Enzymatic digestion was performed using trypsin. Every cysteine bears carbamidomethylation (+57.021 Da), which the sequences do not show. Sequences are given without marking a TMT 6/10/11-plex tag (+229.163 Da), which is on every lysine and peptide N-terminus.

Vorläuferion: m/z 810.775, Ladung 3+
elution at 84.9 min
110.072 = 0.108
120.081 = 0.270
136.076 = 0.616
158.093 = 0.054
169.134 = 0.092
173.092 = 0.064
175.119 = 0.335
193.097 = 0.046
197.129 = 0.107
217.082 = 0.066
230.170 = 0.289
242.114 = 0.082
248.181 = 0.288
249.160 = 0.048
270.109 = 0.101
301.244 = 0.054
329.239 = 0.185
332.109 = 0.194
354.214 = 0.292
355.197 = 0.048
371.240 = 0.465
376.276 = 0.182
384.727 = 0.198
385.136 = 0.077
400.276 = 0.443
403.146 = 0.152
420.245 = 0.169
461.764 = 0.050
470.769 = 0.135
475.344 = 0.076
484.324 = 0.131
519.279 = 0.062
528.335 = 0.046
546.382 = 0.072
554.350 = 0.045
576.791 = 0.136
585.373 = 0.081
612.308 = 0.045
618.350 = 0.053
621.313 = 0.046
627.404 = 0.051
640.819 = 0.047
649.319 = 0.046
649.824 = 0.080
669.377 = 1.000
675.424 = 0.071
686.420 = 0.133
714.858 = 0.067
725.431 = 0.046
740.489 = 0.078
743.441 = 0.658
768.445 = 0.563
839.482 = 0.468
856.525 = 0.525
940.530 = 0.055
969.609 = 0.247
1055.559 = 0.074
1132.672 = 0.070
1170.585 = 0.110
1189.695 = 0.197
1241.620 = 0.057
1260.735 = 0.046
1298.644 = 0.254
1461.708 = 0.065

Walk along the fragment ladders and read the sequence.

For precursor m/z 810.775 and charge 3+: neutral mass 2429.303 Da.

From a start of water plus a proton (19.018), the y ions read from the C-terminal end:
y1 175.119: +156.101 = R
y3 371.240: +196.121 = possibly P + V
y4 484.324: +113.084 = L/I
y5 585.373: +101.049 = T
y6 686.420: +101.047 = T
y7 743.441: +57.021 = G
y8 856.525: +113.084 = L/I
y9 969.609: +113.084 = L/I
y10 1132.672: +163.063 = Y
y11 1189.695: +57.023 = G
y12 1260.735: +71.040 = A
Whole peptide (MH+) minus the last y ion: 1169.58 = an unread stretch

Stepping through the b ions from the N-terminus, beginning from a proton (1.007):
b1 329.239: +328.232 = V with the terminal +229.16
b2 400.276: +71.037 = A
b4 554.350: +154.074 = possibly G + P
b5 669.377: +115.027 = D
b6 768.445: +99.068 = V
b7 839.482: +71.037 = A
b8 940.530: +101.048 = T
b9 1055.559: +115.029 = D
b10 1170.585: +115.026 = D
b11 1241.620: +71.035 = A
b12 1298.644: +57.024 = G
b13 1461.708: +163.064 = Y

Result: VA<154.074>DVATDDAGYLLGTTL<196.121>R, incomplete where a mass is shown. Each L may be isoleucine.

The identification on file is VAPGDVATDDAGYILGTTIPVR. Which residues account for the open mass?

- PG: calculated 154.074, observed 154.074
- PV: calculated 196.121, observed 196.121
Its calculated mass is 2429.300 Da, and the precursor gives 2429.303.

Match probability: 0.99
Interpreted peaks:
y1 +R: 175.119
y3 +PV: 371.240
y4 +I: 484.324
y5 +T: 585.373
y6 +T: 686.420
y7 +G: 743.441
y8 +L: 856.525
y9 +I: 969.609
y10 +Y: 1132.672
y11 +G: 1189.695
y12 +A: 1260.735
b1 +V: 329.239
b2 +A: 400.276
b4 +PG: 554.350
b5 +D: 669.377
b6 +V: 768.445
b7 +A: 839.482
b8 +T: 940.530
b9 +D: 1055.559
b10 +D: 1170.585
b11 +A: 1241.620
b12 +G: 1298.644
b13 +Y: 1461.708
y1-NH3: 158.093
y3-NH3: 354.214
y7-H2O: 725.431
a1: 301.244
int PV-CO: 169.134
int AT: 173.092
int PV: 197.129
int TD: 217.082
int PGD: 270.109
int TDD: 332.109
int ATDD: 403.146
imm(Y): 136.076
intact tag: 230.170